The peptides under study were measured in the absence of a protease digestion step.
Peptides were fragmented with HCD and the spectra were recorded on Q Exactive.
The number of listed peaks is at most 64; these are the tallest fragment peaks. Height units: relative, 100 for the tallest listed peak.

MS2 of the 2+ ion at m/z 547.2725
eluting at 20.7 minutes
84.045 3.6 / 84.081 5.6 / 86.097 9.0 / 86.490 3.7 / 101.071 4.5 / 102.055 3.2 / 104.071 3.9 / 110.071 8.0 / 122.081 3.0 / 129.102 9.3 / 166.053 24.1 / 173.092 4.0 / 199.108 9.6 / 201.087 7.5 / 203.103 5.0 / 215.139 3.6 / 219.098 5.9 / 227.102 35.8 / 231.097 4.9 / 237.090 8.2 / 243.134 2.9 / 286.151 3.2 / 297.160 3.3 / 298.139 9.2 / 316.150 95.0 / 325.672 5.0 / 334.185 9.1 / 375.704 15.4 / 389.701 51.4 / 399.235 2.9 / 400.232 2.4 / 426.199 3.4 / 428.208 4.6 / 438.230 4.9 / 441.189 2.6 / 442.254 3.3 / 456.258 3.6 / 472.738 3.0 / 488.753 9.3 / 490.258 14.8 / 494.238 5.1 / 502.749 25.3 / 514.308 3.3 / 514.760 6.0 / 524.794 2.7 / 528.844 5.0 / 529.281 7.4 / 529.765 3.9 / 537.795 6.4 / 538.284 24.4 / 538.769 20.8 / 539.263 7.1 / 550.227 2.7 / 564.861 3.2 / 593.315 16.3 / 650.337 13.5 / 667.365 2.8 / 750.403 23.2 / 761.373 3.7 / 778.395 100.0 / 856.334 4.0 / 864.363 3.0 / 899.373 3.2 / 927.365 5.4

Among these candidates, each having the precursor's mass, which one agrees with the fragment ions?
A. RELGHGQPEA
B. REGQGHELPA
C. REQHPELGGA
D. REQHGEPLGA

The answer is A.

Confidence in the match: 99%
Annotated peaks: 84.05: immonium E-H2O, 86.10: immonium L/I, 101.07: immonium Q, 102.06: immonium E, 110.07: immonium H, 199.11: internal PE-CO, 201.09: y2-H2O+, 215.14: internal EL-CO, 219.10: y2+, 227.10: internal PE, 243.13: internal EL, 286.15: b2+, 297.16: b5++, 298.14: y3-H2O+, 316.15: y3+, 325.67: b6++, 389.70: b7++, 399.24: b3+, 426.20: y4-H2O+, 438.23: b8++, 456.26: b4+, 494.24: b9-NH3++, 502.75: b9++, 593.32: b5+, 650.34: b6+, 750.40: a7+, 761.37: b7-NH3+, 778.40: b7+